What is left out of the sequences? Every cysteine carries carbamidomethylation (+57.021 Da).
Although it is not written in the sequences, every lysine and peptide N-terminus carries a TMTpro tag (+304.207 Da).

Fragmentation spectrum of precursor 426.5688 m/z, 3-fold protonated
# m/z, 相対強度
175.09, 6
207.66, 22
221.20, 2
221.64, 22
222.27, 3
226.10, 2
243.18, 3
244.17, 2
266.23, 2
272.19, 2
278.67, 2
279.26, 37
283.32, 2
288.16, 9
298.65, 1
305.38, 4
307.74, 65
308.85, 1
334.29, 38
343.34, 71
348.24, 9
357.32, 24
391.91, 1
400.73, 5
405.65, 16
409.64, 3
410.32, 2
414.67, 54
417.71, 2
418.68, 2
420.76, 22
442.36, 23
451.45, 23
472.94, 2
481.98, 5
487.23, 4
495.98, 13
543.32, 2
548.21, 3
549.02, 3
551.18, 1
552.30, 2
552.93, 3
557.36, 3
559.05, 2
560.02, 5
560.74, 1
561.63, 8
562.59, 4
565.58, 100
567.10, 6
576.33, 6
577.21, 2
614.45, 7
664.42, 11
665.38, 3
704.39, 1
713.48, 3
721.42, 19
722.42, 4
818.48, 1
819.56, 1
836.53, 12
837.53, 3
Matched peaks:
y1 +R	175.09
y2 +I	288.16
y3 +Y	451.45
y4 +N	565.58
y4++	283.32
y5 +V	664.42
y6 +G	721.42
y7 +D	836.53
b1 +H	442.36
b1++	221.64
b2 +D	557.36
b2++	279.26
b3 +G	614.45
b3++	307.74
b4 +V	713.48
b4++	357.32
b5++ +N	414.67
b6++ +Y	495.98
b4-H2O++	348.24
b5-H2O++ or b5-NH3++	405.65
prec-H2O+++	420.76
y5 M+1	665.38
y6 M+1	722.42
y7 M+1	837.53
Peptide: HDGVNYIR, 99%
Mods: only the fixed ones
Molecular formula: C50[13C]7H89N15[15N]2O16
Calculated monoisotopic mass: 1276.6849 Da
Mass error: -0.2 ppm
Share of listed intensity explained: 68%
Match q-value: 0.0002
Organism: Mus musculus
Precursor neutral mass: 1276.685 Da
Order not shown by the fragments: none

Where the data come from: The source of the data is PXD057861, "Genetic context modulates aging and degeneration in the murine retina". Derived from Mus musculus. Sample conditions: material: retina; mixed conditions: nine mouse strains at 4, 12 and 18 months, both sexes, plus pooled carrier channel. Digested with trypsin. Instrument = Orbitrap Eclipse; fragmentation = CID. Fragment masses are of low resolution, good to about 0.5 m/z.